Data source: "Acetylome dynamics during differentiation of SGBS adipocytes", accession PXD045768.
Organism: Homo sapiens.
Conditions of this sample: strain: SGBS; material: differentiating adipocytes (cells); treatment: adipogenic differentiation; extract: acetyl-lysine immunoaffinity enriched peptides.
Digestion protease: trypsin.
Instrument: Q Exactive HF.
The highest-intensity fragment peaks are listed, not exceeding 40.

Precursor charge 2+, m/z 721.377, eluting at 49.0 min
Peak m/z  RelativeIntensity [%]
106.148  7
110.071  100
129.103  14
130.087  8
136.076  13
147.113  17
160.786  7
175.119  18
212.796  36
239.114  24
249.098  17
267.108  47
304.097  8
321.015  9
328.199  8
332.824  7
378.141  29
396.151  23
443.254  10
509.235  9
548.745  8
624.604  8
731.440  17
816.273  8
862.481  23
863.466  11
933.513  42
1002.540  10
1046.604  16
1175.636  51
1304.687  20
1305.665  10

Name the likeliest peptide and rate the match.
HEEIAMATVTALR - almost certain

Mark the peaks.
Imm-H at 110.07, y11 at 1175.64, b2 at 267.11, y9 at 933.51, b3-H2O at 378.14, a2 at 239.11, y8 at 862.48, b3 at 396.15, y12 at 1304.69, y1 at 175.12, b2-H2O at 249.10, y7 at 731.44, y10 at 1046.60, b4 at 509.24

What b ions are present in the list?
b2, b3 and b4.

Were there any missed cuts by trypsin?
No site was missed.